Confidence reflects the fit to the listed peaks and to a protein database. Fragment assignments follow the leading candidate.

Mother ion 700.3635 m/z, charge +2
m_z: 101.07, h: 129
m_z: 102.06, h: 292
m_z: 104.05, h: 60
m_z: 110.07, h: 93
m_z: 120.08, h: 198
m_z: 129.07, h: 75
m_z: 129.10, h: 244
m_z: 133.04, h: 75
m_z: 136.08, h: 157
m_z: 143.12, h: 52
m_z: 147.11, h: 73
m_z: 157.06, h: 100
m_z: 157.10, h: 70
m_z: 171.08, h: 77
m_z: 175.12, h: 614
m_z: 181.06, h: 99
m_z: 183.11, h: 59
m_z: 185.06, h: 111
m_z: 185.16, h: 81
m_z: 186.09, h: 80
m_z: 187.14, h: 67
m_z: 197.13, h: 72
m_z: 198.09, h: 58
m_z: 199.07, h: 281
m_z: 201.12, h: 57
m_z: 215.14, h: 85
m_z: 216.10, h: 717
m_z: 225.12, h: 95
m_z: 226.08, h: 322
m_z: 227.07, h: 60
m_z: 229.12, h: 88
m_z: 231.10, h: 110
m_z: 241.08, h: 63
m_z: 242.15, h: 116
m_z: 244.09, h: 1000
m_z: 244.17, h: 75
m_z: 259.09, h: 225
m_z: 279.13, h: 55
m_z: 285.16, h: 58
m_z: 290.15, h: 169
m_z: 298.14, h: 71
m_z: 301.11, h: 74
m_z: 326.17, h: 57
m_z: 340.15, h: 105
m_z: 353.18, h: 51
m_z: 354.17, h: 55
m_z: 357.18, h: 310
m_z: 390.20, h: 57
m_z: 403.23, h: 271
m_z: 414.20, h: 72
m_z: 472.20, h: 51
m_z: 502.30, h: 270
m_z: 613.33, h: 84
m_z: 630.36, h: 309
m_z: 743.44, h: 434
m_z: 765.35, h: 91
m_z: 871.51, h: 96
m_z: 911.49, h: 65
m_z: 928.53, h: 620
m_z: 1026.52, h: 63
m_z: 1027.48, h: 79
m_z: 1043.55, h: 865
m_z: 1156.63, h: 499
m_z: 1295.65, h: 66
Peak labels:
  175.12 y(1)
  290.15 y(2)
  403.23 y(3)
  502.30 y(4)
  630.36 y(5)
  743.44 y(6)
  928.53 y(8)
  1043.55 y(9)
  1156.63 y(10)
  244.09 b(2)
  357.18 b(3)
  472.20 b(4)
  613.33 y(5)-NH3
  911.49 y(8)-NH3
  1026.52 y(9)-NH3
  226.08 b(2)-H2O
  227.07 b(2)-NH3
  340.15 b(3)-NH3
  216.10 a(2)
  186.09 int. GQ
  201.12 int. LN[Deamidated]-CO
  229.12 int. LN[Deamidated]
  242.15 int. QL
  301.11 int. N[Deamidated]GQ
  414.20 int. LN[Deamidated]GQ
  101.07 immonium Q
  102.06 immonium E
Peptide matches:
1. NELN[Deamidated]GQLQVLDR (99%)
Modifications: deamidation on N4
Elemental formula: C58H98N18O22
Explained intensity: 69%
Bond coverage: 9 of 11
Order taken from the database: N1-E2, G5-Q6

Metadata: The proteins underwent trypsin digestion. How were the ions fragmented? By HCD.